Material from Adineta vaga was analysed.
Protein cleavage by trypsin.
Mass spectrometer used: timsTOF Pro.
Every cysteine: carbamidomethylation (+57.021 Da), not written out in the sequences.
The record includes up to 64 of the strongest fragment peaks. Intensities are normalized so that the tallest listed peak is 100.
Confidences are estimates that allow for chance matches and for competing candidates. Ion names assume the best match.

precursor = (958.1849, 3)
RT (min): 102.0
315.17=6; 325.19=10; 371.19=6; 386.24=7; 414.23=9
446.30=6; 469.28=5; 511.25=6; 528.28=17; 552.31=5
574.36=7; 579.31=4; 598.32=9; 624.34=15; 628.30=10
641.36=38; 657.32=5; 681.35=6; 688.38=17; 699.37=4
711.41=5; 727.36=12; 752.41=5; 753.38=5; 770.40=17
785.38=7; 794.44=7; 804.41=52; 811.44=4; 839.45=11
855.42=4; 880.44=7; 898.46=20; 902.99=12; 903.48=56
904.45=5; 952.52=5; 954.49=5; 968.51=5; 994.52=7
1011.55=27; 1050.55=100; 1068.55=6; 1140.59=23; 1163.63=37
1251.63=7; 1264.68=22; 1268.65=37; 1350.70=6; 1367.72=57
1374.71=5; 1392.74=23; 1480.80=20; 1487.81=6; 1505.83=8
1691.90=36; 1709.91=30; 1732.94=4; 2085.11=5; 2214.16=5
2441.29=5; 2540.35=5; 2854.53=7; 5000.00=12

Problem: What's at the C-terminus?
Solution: Lysine, K.

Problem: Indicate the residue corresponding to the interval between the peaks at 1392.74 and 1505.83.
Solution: The residue mass of leucine or isoleucine (L/I) is 113.08, which matches the gap of 113.09.

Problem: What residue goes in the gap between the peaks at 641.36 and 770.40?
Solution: The residue matching the gap of 129.04 is glutamate (E), residue mass 129.04.

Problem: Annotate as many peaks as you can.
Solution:
446.30: y4
574.36: y5
804.41: y7
903.48: y8
1050.55: y9
1163.63: y10
1264.68: y11
1392.74: y12
1505.83: y13
1732.94: y15
315.17: b3
414.23: b4
528.28: b5
641.36: b6
770.40: b7
898.46: b8
1011.55: b9
1140.59: b10
1268.65: b11
1367.72: b12
1480.80: b13
1709.91: b15
1487.81: y13-H2O
794.44: y14-NH3 2+
2085.11: y18-H2O
2214.16: y19-H2O
2441.29: y21-H2O
2540.35: y22-H2O
511.25: b5-NH3
624.34: b6-NH3
753.38: b7-NH3
994.52: b9-NH3
1251.63: b11-NH3
1350.70: b12-NH3
1691.90: b15-H2O
386.24: a4
371.19: internal IEQ
469.28: internal QVIQ

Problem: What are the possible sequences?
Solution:
1. ISNVNIEQIEQVIQTIFVDDQSVIK	confident

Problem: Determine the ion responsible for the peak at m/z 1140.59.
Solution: The ion b10 gives the peak at m/z 1140.59; it corresponds to the first 10 residues (ISNVNIEQIE), charge 1+.